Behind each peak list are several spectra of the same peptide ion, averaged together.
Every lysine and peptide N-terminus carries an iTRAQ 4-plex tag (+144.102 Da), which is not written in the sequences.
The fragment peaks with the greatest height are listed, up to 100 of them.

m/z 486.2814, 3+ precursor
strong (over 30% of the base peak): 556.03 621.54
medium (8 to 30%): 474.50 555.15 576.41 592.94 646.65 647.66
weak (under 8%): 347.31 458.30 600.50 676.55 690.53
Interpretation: AMHAVIDRQK - high, 90%
Mods: only the fixed ones
Calculated mass: 1455.8224 Da
From protein: Ribulose bisphosphate carboxylase large chain (rbcL, O03042)
Explained peaks:
y4+	690.53
y8++	556.03
y9++	621.54
b2+	347.31

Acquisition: Taxon: Arabidopsis thaliana. For these spectra the fragmentation method was CID. Low-resolution MS/MS; allow 0.5 m/z on fragment masses.